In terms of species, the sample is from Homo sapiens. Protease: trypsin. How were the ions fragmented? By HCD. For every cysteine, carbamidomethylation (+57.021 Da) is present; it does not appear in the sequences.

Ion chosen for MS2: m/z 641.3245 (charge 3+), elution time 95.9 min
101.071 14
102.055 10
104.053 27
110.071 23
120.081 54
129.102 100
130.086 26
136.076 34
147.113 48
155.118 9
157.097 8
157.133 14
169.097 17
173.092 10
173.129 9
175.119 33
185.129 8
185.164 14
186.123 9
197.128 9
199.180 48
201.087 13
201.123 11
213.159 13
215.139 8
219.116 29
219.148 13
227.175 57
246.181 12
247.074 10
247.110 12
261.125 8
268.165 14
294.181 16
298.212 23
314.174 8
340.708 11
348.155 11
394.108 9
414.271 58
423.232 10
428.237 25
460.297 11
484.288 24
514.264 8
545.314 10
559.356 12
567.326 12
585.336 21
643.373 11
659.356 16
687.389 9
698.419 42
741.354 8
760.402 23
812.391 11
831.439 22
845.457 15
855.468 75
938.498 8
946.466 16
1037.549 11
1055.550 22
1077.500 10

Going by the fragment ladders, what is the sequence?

The precursor ion at m/z 641.3245 carries charge 3+, so its neutral mass is 1920.952 Da.

y series, read from the C-terminus, beginning at water plus a proton (19.018):
y1 147.113: +128.095 = K
y2 246.181: +99.068 = V
y4 414.271: +168.090 = possibly A + P
y5 545.314: +131.043 = M
y6 659.356: +114.042 = N
y7 760.402: +101.046 = T
y8 831.439: +71.037 = A
y9 946.466: +115.027 = D
y10 1077.500: +131.034 = M
What is left from the last y ion to MH+: 844.46 = a stretch of undetermined residues

Series: b; read from: N-terminus; start: a proton (1.007):
b2 186.123: +185.116 = possibly G + K
b 484.288: +298.165 = a stretch of undetermined residues
b 585.336: +101.048 = T
b 698.419: +113.083 = L/I
b 845.457: +147.038 = M(+15.99)

Result: <185.116><298.165>TLM[Oxidation]MDATNM<168.090>VK, incomplete where a mass is shown. I and L are not distinguished.

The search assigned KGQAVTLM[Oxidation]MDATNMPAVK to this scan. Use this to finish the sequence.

- KG: calculated 185.116, observed 185.116
- QAV: calculated 298.164, observed 298.165
- PA: calculated 168.090, observed 168.090
Calculated mass 1920.947 Da; observed 1920.952 Da.

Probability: 0.99
Explained peaks:
| m/z | ion |
|---|---|
| 101.071 | immonium Q |
| 104.053 | immonium M |
| 129.102 | y1-18 |
| 130.086 | y1-17 |
| 147.113 | y1 |
| 169.097 | b2-17 |
| 186.123 | b2 |
| 246.181 | y2 |
| 268.165 | internal PAV |
| 340.708 | b7-18^2+ |
| 394.108 | internal M[Oxidation]MD |
| 414.271 | y4 |
| 423.232 | b8^2+ |
| 484.288 | b5 |
| 545.314 | y5 |
| 567.326 | b6-18 |
| 585.336 | b6 |
| 659.356 | y6 |
| 698.419 | b7 |
| 760.402 | y7 |
| 831.439 | y8 |
| 845.457 | b8 |
| 946.466 | y9 |
| 1077.500 | y10 |